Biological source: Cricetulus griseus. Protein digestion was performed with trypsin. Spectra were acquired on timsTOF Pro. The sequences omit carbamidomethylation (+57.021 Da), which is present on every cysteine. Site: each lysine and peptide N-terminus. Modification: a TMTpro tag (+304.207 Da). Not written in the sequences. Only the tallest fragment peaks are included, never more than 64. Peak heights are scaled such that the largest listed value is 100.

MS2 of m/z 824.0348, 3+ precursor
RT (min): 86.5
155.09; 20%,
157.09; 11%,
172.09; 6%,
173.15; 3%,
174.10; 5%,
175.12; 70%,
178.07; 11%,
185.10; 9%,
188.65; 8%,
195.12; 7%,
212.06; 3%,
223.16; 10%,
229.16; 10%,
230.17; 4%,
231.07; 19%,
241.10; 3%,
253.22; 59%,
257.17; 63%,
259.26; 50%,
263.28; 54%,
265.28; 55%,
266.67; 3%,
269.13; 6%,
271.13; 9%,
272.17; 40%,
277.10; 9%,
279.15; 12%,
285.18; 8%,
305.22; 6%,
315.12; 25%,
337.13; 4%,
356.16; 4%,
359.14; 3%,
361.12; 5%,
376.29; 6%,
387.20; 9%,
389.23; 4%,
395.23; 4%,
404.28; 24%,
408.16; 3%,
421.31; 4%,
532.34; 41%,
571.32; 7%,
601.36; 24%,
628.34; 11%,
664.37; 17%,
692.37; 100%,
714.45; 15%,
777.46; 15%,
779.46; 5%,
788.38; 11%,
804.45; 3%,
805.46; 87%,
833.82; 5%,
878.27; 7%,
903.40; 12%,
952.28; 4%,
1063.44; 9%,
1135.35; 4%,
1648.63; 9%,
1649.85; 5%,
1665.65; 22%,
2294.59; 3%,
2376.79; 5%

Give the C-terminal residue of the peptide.
R (arginine).

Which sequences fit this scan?
VQCIPGNSSCCDCGLADPR - 99%

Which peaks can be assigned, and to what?
y1 175.12, y3-H2O++ 185.10, y2 272.17, a1 376.29, y3 387.20, b1 404.28, b2 532.34, y5 571.32, y6 628.34, a3 664.37, b3 692.37, a4 777.46, y7 788.38, b4 805.46, y8 903.40, y9 1063.44, y15-NH3 1648.63, y15 1665.65

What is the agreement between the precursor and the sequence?
The error is -0.2 ppm relative to the theoretical m/z of 824.0349.

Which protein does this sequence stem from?
Arf-GAP with coiled-coil, ANK repeat and PH domain-containing protein (I79_000610, G3GSJ5), residues 346 to 364 (other genes whose proteins hold it: 2).